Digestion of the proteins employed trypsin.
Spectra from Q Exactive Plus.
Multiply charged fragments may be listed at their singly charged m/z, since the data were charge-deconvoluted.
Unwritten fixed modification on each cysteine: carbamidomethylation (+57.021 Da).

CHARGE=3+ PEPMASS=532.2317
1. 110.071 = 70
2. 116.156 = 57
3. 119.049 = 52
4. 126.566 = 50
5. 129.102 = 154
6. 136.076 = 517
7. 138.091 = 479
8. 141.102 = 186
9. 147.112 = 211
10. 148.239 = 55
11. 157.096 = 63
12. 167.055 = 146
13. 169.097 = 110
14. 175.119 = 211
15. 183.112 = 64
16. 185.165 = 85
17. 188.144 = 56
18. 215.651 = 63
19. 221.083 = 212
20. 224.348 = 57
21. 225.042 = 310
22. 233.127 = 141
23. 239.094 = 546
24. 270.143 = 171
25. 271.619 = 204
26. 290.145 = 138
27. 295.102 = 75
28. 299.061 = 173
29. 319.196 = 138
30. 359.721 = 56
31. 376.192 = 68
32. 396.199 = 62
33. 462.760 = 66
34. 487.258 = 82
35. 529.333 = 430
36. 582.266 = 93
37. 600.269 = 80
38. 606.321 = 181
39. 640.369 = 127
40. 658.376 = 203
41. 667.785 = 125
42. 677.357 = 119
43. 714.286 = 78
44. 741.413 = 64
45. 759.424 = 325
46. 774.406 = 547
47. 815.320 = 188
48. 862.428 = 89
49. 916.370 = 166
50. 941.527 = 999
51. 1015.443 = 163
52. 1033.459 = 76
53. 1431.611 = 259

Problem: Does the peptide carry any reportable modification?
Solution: Yes - oxidation on M5.

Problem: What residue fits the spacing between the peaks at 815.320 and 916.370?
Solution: With a residue mass of 101.048, threonine (T) matches the gap of 101.050.

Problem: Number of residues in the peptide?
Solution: 14 residues in total.

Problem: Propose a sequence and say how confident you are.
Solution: YPATM(ox)VTTGDHDDR
Confidence: 0.99

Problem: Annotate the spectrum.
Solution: Imm-Y = 136.08; y13 = 1431.61; y1 = 175.12; y4++ = 271.62; y7 = 815.32; PAT internal = 270.14; y8 = 916.37; y9 = 1015.44; a2 = 233.13; y2 = 290.15; y12++ = 667.79; y6 = 714.29; Imm-H = 110.07

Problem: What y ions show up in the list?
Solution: y1, y2, y4, y6, y7, y8, y9, y12 and y13.

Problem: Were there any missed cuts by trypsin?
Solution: No site was missed.

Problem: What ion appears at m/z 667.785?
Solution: That's y12++ at m/z 667.785, in other words the last 12 residues (ATMVTTGDHDDR), charge 2+.